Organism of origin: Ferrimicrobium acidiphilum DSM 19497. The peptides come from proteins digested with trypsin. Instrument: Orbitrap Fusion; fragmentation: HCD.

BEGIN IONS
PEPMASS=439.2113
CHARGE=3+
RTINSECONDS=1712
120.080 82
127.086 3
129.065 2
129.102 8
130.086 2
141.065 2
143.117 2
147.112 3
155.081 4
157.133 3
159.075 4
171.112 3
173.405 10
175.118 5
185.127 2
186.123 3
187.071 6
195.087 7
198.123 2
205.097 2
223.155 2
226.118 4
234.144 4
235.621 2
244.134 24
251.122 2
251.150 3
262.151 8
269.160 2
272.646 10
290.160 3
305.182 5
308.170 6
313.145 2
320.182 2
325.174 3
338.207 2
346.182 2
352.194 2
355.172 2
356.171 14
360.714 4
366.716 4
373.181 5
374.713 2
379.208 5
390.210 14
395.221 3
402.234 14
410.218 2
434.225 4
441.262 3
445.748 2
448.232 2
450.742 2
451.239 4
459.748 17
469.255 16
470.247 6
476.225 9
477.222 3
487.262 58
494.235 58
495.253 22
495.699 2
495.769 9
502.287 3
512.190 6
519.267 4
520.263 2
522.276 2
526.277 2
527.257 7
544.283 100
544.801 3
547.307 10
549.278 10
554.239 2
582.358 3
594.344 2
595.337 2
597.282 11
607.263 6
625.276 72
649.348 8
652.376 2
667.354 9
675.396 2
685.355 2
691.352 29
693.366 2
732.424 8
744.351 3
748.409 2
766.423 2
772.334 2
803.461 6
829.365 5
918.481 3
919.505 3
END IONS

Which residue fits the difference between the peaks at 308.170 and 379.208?
The spacing comes out at 71.038. That corresponds to alanine (A), residue mass 71.037.

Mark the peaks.
immonium F (120.080) | int GP-CO (127.086) | int GI-CO (143.117) | int GP (155.081) | int IA-CO (157.133) | int AD-CO (159.075) | int GI (171.112) | y1 (175.118) | int IA (185.127) | int AD (187.071) | b2 (195.087) | int PQ-CO (198.123) | int FG (205.097) | int PQ (226.118) | y4-NH3++ (235.621) | y4++ (244.134) | y2 (262.151) | y5++ (272.646) | b3-H2O (290.160) | b3 (308.170) | b6++ (313.145) | y6++ (346.182) | y3-NH3 (373.181) | b4 (379.208) | y3 (390.210) | y4-H2O (469.255) | b5-H2O (476.225) | y4 (487.262) | b5 (494.235) | y5-H2O (526.277) | y5-NH3 (527.257) | y5 (544.283) | a6 (597.282) | b6-H2O (607.263) | b6 (625.276) | y6 (691.352) | b8 (829.365)

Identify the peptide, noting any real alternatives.
HGIADMFGPQSR (99%)